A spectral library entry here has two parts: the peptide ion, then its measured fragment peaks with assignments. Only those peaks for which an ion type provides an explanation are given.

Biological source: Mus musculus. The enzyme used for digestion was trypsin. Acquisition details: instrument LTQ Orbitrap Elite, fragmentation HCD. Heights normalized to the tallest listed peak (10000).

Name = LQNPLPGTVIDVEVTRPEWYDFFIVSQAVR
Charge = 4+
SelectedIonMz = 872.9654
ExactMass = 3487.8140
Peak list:
* 120.081 (7569) "imm(F)"
* 136.075 (1700) "imm(Y)"
* 175.119 (2537) "y1"
* 212.103 (916) "int(NP)"
* 242.150 (3433) "b2"
* 274.187 (1496) "y2"
* 325.187 (1891) "int(NPL)"
* 356.193 (2036) "b3"
* 473.283 (1893) "y4"
* 549.303 (957) "b5-NH3"
* 560.315 (7126) "y5"
* 566.328 (2918) "b5"
* 583.309 (1967) "int(PGTVID)"
* 659.383 (10000) "y6"
* 772.468 (4803) "y7"
* 919.532 (2643) "y8"
* 1007.523 (1129) "y16++"
* 1057.051 (1464) "y17++"
* 1066.592 (1135) "y9"
* 1073.078 (1565) "b19++"
* 1121.564 (2403) "y18++"
* 1171.099 (1677) "y19++"
* 1181.623 (1305) "y10"
* 1212.113 (2071) "b21++"
* 1228.619 (2067) "y20++"
* 1285.159 (1166) "y21++"
* 1285.648 (2628) "b22++"
* 1376.693 (1142) "y23-NH3++"
$$$$
Probability: 0.90

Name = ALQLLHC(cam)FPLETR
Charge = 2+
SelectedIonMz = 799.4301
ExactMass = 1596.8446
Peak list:
* 120.081 (7233) "imm(F)"
* 175.119 (4477) "y1"
* 185.129 (2237) "b2"
* 276.166 (3599) "y2"
* 313.187 (8172) "b3"
* 426.270 (4043) "b4"
* 530.257 (3339) "y8++"
* 615.346 (2795) "y5"
* 707.363 (2422) "y11++"
* 762.417 (3090) "y6"
* 922.439 (7639) "y7"
* 983.510 (2347) "b8"
* 1059.504 (10000) "y8"
* 1172.580 (4235) "y9"
$$$$
Probability: 0.99

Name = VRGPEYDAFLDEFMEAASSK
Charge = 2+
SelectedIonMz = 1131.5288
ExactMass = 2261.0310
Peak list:
* 120.081 (3988) "imm(F)"
* 129.102 (2661) "y1-H2O"
* 130.086 (975) "y1-NH3"
* 147.113 (2389) "y1"
* 216.135 (1421) "y2-H2O"
* 227.103 (1168) "int(PE)"
* 234.145 (4808) "y2"
* 239.151 (2161) "b2-NH3"
* 256.178 (1632) "b2"
* 261.091 (1286) "int(ME)"
* 321.178 (10000) "y3"
* 332.127 (966) "int(MEA)"
* 374.204 (981) "y4-H2O"
* 392.215 (5085) "y4"
* 463.253 (6972) "y5"
* 539.294 (2218) "b5"
* 592.296 (3273) "y6"
* 632.312 (2555) "b11++"
* 696.828 (3540) "b12++"
* 702.359 (970) "b6"
* 723.337 (2422) "y7"
* 770.365 (2188) "b13++"
* 770.862 (2517) "b13++ isotope"
* 817.388 (9147) "b7"
* 835.882 (945) "b14++"
* 870.411 (1991) "y8"
* 888.425 (2390) "b8"
* 900.409 (1819) "b15++"
* 999.455 (2682) "y9"
* 1035.491 (2585) "b9"
* 1122.524 (3836) "prec-H2O++"
* 1148.581 (3460) "b10"
* 1263.608 (5910) "b11"
* 1374.622 (945) "y12"
* 1392.648 (4469) "b12"
* 1445.676 (2680) "y13"
* 1539.715 (2664) "b13"
* 1670.761 (1541) "b14"
* 1671.763 (1836) "b14 isotope"
* 1799.802 (3175) "b15"
* 1941.885 (1274) "b17"
* 1942.894 (1809) "b17 isotope"
$$$$
Probability: 0.90

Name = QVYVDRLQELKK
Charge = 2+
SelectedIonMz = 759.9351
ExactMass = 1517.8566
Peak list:
* 129.102 (10000) "y1-H2O"
* 130.086 (1291) "y1-NH3"
* 136.076 (1489) "imm(Y)"
* 147.113 (3217) "y1"
* 200.139 (4667) "a2"
* 210.123 (763) "b2-H2O"
* 228.135 (2034) "b2"
* 242.186 (1003) "int(LK)"
* 257.199 (616) "y2-H2O"
* 275.208 (2510) "y2"
* 388.293 (1055) "y3"
* 391.198 (631) "b3"
* 557.292 (761) "b9-H2O++"
* 677.885 (1112) "b11-H2O++"
* 750.928 (3033) "prec-H2O++"
* 751.423 (5260) "prec-NH3++"
* 914.582 (709) "y7"
* 1002.532 (802) "b8"
* 1029.612 (909) "y8"
* 1113.558 (725) "b9-H2O"
* 1114.555 (2492) "b9-NH3"
* 1128.679 (1087) "y9"
* 1131.584 (2596) "b9"
* 1227.639 (1209) "b10-NH3"
* 1244.675 (2522) "b10"
* 1291.744 (2630) "y10"
* 1372.763 (908) "b11"
$$$$
Probability: 0.99

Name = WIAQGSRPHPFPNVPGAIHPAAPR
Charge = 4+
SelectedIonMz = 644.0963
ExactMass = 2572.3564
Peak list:
* 159.092 (3345) "imm(W)"
* 175.119 (1645) "y1"
* 255.150 (2788) "y2-NH3"
* 272.177 (8666) "y2"
* 300.172 (2366) "b2"
* 311.172 (1649) "int(PNV)"
* 324.684 (1221) "y6++"
* 414.248 (1010) "y4"
* 493.784 (3916) "y10++"
* 511.302 (10000) "y5"
* 639.336 (1341) "b11++"
* 639.836 (1479) "prec-NH3++++"
* 640.090 (1292) "prec-NH3++++ isotope"
* 640.343 (1689) "y13-NH3++"
* 648.364 (2739) "y6"
* 648.866 (2799) "y13++"
* 758.739 (1520) "y22+++"
* 759.076 (3898) "y22+++ isotope"
* 794.418 (2182) "b14++"
* 871.458 (1111) "b16++"
* 889.499 (1034) "y9"
* 906.973 (1711) "b17++"
* 963.512 (1086) "b18++"
* 964.020 (2368) "b18++ isotope"
* 986.560 (8069) "y10"
* 1033.537 (1934) "b9"
* 1296.718 (986) "y13"
$$$$
Probability: 0.99